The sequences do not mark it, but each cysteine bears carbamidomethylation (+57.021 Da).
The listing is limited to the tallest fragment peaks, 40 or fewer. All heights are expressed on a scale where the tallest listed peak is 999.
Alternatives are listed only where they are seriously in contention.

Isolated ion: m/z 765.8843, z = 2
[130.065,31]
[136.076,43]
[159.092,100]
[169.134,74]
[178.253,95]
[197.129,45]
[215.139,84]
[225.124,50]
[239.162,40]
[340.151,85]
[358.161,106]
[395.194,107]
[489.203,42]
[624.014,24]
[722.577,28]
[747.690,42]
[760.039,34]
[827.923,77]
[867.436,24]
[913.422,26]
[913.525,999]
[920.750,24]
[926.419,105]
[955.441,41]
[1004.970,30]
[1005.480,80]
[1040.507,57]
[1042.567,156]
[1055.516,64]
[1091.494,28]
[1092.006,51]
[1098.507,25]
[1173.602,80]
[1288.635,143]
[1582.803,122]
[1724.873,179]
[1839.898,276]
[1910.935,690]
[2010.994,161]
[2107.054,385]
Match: ELDMEPYTVAGVAK(+8.01) [85%]
Mods: a heavy SILAC label on K14
Elemental formula: C61[13C]6H107N13[15N]2O23S
Bond coverage: 4 of 13
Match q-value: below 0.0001
From protein: Ubiquitin carboxyl-terminal hydrolase 9X (USP9X, Q93008)
Organism: Homo sapiens
Peak annotations: 136.076 -> immonium Y, 215.139 -> a2, 225.124 -> b2-H2O, 340.151 -> b3-H2O, 358.161 -> b3, 489.203 -> b4, 913.525 -> y9, 1042.567 -> y10, 1173.602 -> y11, 1288.635 -> y12

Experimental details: The specimen is from Homo sapiens. The study identifies proteins that interact with PD-1 in Jurkat T cells expressing Twin-Strep-tagged PD-1 after contact with SILAC heavy-labelled Raji B cells, expressing or lacking PD-L1, that present the superantigen SEE. Cells were analysed before stimulation and after 2 min of stimulation, in three independent replicates. Sample details: strain: Jurkat T cells with heavy-labelled Raji B cells; material: PD-1-OST affinity-purified complexes from cell lysate; extract: Strep-Tactin affinity purification. Peptides were produced with trypsin as the protease. Acquired on Orbitrap Fusion Lumos. Processing: isotope clusters collapsed and converted to charge 1; other peaks left as measured.